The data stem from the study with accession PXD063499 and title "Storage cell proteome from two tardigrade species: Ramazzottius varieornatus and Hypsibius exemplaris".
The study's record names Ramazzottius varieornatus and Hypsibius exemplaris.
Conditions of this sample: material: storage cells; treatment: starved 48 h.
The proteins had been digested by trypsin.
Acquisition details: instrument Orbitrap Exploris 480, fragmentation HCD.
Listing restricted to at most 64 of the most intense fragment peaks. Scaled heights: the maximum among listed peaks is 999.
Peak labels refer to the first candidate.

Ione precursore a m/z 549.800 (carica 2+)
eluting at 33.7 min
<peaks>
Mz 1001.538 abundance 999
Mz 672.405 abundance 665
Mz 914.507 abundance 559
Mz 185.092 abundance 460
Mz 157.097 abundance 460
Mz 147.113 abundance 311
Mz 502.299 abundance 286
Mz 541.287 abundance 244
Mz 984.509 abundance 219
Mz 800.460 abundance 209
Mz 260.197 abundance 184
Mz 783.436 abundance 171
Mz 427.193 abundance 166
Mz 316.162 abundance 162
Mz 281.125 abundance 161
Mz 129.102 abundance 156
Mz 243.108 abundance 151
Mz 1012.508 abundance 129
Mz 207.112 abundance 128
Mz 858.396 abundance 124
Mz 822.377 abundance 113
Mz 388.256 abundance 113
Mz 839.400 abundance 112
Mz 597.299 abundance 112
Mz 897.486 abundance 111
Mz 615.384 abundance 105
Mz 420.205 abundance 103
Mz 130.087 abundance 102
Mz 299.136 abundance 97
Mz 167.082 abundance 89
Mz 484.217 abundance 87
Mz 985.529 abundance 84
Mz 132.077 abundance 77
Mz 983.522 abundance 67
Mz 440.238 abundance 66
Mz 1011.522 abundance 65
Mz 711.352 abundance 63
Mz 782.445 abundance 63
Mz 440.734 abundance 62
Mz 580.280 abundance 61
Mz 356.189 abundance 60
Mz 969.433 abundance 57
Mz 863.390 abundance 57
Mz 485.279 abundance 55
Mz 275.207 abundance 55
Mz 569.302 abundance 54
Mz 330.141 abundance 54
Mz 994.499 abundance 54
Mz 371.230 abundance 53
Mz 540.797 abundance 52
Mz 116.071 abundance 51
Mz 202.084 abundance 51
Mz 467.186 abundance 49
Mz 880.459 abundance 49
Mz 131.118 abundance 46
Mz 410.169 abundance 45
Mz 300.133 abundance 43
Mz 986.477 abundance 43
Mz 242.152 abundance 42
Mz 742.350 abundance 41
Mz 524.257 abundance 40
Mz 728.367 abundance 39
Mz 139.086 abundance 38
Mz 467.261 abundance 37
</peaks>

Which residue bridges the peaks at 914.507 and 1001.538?
Gap of 87.031 observed, consistent with residue mass 87.032 for serine (S).

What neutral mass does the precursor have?
1097.585 Da. Working: subtract the proton mass 1.00728 from the m/z, then multiply by 2.

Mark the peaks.
ion	m/z
y1 +K	147.113
y2 +L	260.197
y3 +Q	388.256
y4 +N	502.299
y5 +I	615.384
y6 +G	672.405
y7 +Q	800.460
y8 +N	914.507
y9 +S	1001.538
b2 +PS	185.092
b3 +N	299.136
b4 +Q	427.193
b5 +G	484.217
b6 +I	597.299
b8 +NQ	839.400
y1-H2O	129.102
y1-NH3	130.087
y3-NH3	371.230
y7-NH3	783.436
y8-NH3	897.486
y9-H2O	983.522
y9-NH3	984.509
b2-H2O	167.082
b3-H2O	281.125
b4-NH3	410.169
b5-NH3	467.186
b8-NH3	822.377
a2	157.097
a6	569.302
p-H2O 2+	540.797
p-NH3 2+	541.287
internal SN	202.084
internal QL	242.152
internal NQ	243.108
internal NQG	300.133
internal SNQ	330.141

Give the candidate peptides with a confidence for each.
PSNQGINQLK (confidence 0.99)

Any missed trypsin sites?
None were missed.

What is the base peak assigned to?
Peak m/z 1001.538 -> y9: the last 9 residues (SNQGINQLK), charge 1+.

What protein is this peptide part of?
Ribosomal protein L15 (RvY_09404-1, A0A1D1VIB9, Ramazzottius varieornatus), residues 84 to 93; the same sequence is also encoded elsewhere (other genes: 1).